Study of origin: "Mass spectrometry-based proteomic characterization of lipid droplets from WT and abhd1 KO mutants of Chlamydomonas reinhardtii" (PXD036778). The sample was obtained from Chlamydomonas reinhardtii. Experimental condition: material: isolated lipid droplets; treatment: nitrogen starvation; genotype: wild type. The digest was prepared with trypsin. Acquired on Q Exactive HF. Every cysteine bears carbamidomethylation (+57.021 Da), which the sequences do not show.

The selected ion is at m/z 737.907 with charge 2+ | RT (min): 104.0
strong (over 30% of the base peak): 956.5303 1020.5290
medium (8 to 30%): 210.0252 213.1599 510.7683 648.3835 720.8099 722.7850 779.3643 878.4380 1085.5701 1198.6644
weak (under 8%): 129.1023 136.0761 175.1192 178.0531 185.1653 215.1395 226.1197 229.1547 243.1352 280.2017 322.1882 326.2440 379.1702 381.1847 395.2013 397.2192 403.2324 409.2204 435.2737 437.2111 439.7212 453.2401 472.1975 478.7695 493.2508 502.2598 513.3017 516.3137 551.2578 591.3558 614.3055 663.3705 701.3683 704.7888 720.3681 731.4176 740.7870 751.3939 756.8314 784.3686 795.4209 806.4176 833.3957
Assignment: VLLEPQM(ox)GGVIFR, probability 99%
Mods: oxidation on M7
Calculated monoisotopic mass: 1473.8014 Da
Intensity explained: 62%
Cleavages seen: 9 of 12
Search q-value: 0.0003
From protein: HVA22-like protein (CHLRE_17g696850v5, A0A2K3CNN3)
Residues: 54-66
Observed mass: 1473.799 Da
Order not shown by the fragments: V1-L2, P5-Q6, G9-V10
Assigned peaks: 175.1192 -> y(1), 322.1882 -> y(2), 435.2737 -> y(3), 591.3558 -> y(5), 648.3835 -> y(6), 795.4209 -> y(7), 1020.5290 -> y(9), 510.7683 -> y(9)²⁺, 213.1599 -> b(2), 326.2440 -> b(3), 731.4176 -> y(7)-CH4SO, 956.5303 -> y(9)-CH4SO, 478.7695 -> y(9)-CH4SO²⁺, 502.2598 -> y(9)-NH3²⁺, 1085.5701 -> y(10)-CH4SO, 1198.6644 -> y(11)-CH4SO, 663.3705 -> b(6)-NH3, 185.1653 -> a(2)